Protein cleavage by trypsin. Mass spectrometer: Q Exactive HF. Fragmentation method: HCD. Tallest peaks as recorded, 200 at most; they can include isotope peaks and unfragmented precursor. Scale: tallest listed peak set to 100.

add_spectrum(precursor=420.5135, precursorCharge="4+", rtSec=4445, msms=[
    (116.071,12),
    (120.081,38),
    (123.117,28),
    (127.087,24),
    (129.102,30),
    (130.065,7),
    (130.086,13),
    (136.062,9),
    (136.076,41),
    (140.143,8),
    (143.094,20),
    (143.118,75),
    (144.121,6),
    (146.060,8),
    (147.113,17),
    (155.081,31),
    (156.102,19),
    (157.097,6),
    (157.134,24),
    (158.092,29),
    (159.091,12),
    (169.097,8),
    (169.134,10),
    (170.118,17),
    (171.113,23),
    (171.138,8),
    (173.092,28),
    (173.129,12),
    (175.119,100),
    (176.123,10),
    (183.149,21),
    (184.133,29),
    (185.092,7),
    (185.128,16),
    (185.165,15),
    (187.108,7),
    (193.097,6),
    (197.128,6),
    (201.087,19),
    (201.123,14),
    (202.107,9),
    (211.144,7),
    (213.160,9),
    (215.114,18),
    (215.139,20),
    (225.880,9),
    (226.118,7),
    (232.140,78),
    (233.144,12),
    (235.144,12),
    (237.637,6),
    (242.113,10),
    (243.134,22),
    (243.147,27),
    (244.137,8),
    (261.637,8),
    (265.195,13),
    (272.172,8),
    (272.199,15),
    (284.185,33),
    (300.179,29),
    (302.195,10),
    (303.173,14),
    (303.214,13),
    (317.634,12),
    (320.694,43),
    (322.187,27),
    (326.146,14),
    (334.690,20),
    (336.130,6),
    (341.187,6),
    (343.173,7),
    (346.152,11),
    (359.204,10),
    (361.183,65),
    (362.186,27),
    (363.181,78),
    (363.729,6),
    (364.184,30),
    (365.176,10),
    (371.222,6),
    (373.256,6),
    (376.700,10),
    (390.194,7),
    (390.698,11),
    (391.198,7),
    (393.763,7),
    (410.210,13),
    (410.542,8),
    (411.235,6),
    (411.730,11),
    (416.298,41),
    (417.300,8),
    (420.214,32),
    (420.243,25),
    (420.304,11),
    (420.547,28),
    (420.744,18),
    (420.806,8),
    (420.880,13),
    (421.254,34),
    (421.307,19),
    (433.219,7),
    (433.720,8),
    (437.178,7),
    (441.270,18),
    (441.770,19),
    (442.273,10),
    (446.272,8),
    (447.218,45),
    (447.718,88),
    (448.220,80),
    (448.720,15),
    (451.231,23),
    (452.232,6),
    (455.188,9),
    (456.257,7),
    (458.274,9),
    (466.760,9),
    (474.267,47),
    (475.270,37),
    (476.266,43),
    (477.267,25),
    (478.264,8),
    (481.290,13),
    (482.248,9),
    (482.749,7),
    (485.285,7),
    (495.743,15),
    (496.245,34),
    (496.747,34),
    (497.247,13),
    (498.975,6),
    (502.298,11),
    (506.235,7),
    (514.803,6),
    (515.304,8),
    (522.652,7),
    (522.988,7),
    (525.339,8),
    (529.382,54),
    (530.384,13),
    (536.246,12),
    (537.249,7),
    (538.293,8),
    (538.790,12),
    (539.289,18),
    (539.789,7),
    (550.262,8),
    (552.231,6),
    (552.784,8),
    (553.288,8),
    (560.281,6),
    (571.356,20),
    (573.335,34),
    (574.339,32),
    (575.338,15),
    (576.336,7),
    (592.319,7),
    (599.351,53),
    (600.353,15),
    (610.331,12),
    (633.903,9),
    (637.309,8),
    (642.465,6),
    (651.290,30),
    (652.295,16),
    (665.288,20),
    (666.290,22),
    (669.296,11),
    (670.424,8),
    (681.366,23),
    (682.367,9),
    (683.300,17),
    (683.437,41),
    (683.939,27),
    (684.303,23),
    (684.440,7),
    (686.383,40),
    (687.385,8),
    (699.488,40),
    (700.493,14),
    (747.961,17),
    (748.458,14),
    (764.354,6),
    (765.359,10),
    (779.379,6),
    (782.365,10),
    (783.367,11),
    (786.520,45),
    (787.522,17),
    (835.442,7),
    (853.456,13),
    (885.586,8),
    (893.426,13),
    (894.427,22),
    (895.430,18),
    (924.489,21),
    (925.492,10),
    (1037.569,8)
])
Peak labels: y1 at 175.119; y2 at 303.214; y3 at 416.298; y4 at 529.382; y4++ at 265.195; y5 at 642.465; y6 at 699.488; y7 at 786.520; y7++ at 393.763; y8 at 885.586; y11++ at 633.903; y12++ at 683.437; y13++ at 747.961; y13+++ at 498.975; y14+++ at 522.652; b2 at 185.128; b10 at 1037.569; y1-NH3 at 158.092; a2 at 157.134; y1 13C at 176.123; y3 13C at 417.300; y14+++ 13C at 522.988; y4 13C at 530.384; y12++ 13C at 683.939; y12++ 13C2 at 684.440; y6 13C at 700.493; y13++ 13C at 748.458; y7 13C at 787.522
Potential peptides:
1. IAEVRPQVSGIILKR (99%)
Elemental formula: C75H135N23O20; Matched intensity: 17%; Bond coverage: 12 of 14; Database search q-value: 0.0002; Neutral mass: 1678.025 Da
Another precursor seems to contribute: LEVHYHNPLVIEGR [z=4] - y2 at 232.140; b2 at 243.134; y3 at 361.183; y4 at 474.267; y5 at 573.335; b6 at 779.379; b7 at 893.426